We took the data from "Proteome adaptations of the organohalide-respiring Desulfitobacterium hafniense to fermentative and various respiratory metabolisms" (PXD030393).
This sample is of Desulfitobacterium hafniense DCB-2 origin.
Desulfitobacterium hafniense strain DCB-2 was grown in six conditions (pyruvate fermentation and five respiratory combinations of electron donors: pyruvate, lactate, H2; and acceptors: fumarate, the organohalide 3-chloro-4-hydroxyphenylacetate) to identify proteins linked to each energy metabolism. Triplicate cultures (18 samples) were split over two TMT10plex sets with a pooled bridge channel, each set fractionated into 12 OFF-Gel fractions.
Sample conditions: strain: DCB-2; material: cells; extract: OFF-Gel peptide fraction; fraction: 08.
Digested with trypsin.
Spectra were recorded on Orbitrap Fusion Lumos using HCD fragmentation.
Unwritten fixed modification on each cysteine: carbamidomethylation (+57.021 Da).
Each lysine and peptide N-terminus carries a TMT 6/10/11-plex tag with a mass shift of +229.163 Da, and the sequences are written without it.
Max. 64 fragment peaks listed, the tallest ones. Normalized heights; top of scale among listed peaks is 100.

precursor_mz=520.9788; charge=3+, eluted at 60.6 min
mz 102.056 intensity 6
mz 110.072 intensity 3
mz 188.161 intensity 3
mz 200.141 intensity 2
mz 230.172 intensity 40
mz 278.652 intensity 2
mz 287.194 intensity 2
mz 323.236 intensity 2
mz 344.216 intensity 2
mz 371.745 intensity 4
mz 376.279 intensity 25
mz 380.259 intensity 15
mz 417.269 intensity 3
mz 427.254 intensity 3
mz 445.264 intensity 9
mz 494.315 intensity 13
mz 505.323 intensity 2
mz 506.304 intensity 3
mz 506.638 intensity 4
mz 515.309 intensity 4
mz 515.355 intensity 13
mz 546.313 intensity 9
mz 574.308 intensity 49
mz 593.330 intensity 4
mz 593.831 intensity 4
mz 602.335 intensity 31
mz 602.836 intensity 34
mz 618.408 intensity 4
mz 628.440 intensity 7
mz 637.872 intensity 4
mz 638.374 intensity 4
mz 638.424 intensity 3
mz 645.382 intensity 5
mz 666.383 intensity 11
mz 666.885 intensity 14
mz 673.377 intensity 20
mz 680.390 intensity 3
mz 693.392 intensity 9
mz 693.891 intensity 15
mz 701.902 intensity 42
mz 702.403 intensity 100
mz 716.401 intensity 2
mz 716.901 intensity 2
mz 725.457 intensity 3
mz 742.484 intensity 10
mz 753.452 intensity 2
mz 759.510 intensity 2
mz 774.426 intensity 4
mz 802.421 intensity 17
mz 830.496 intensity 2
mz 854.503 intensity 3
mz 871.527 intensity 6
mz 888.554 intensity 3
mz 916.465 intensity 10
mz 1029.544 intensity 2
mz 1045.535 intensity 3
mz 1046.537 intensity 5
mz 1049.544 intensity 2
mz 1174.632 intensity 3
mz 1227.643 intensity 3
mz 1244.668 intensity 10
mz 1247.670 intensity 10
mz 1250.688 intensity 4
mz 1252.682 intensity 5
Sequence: GGTEVENLRK
Reliability: very strong
Other candidates: -
Molecular formula: C61[13C]8H119N17[15N]2O21; Theoretical neutral mass: 1559.9037 Da; Precursor error: +7.0 ppm; Protein: Small ribosomal subunit protein uS3 (rpsC, B8G1X2); Organism: Desulfitobacterium hafniense; Observed mass: 1559.915 Da; Order not shown by the fragments: none
Fragment matches: imm E at 102.06, tag ion at 230.17, b1 at 287.19, y3(2+) at 323.24, b2 at 344.22, y4-NH3(2+) at 371.75, y1 at 376.28, y4(2+) at 380.26, a3 at 417.27, b3-H2O at 427.25, b3 at 445.26, y6(2+) at 494.32, p-NH3(3+) at 515.31, y2-NH3 at 515.36, a4 at 546.31, b4 at 574.31, b9(2+) at 593.33, b9(2+) M+1 at 593.83, y3-NH3 at 628.44, y9(2+) at 637.87, y9(2+) M+1 at 638.37, a5 at 645.38, b5 at 673.38, y4-NH3 at 742.48, y4 at 759.51, a6 at 774.43, b6 at 802.42, y5-NH3 at 871.53, y5 at 888.55, b7 at 916.47, b8 at 1029.54